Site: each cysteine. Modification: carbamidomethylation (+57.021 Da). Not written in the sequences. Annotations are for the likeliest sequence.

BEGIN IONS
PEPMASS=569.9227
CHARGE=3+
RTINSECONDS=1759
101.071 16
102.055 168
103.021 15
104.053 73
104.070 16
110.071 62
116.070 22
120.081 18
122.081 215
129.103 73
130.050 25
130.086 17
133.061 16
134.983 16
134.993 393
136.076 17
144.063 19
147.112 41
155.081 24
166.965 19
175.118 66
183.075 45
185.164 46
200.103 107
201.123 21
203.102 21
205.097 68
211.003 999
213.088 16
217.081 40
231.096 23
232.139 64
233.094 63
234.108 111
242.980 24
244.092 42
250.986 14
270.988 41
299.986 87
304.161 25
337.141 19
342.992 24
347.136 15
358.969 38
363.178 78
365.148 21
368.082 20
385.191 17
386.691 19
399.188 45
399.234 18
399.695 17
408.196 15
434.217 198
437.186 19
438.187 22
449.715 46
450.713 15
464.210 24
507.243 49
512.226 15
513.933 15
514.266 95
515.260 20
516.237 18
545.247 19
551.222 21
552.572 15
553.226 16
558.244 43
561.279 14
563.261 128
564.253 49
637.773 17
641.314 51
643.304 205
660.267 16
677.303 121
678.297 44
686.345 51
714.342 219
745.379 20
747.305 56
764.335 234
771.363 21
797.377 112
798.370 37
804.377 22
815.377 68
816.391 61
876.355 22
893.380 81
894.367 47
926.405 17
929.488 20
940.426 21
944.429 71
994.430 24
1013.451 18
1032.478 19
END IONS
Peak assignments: E immonium at 102.06 | M immonium at 104.05 | y1 at 175.12 | y2 at 232.14 | y3 at 363.18 | b7-18^2+ at 399.19 | b3 at 399.23 | b7^2+ at 408.20 | y4 at 434.22 | y8-18^2+ at 438.19 | b8-17^2+ at 464.21 | b4 at 514.27 | b9^2+ at 516.24 | y5-18 at 545.25 | y5 at 563.26 | parent-17^3+ at 564.25 | b11^2+ at 637.77 | b5 at 643.30 | y6-17 at 660.27 | y6 at 677.30 | a6 at 686.35 | b6 at 714.34 | y7-17 at 747.31 | y7 at 764.34 | b7-18 at 797.38 | b7-17 at 798.37 | b7 at 815.38 | y8-17 at 876.36 | y8 at 893.38 | b8-18 at 926.41 | b8 at 944.43 | y9 at 994.43 | b9-18 at 1013.45
Call: RELDEATESNEAMGR - confident
Elemental formula: C66H110N22O29S
Calculated monoisotopic mass: 1706.7530 Da
Protein match: Myosin-11 (MYH11, P35749)
Position in protein: 1905-1919
Protein's organism: Homo sapiens
Precursor neutral mass: 1706.746 Da

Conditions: The specimen is from Homo sapiens. Sample conditions: run type: fraction series; material: ureter tissue; clinical group: healthy; extract: whole tissue protein extract, OFFGel isoelectric focusing prefractionation, tryptic digest; method: Q Exactive, 120 min reversed-phase gradient, DDA; fraction: OFFGel fraction 1. Which fragmentation method? HCD.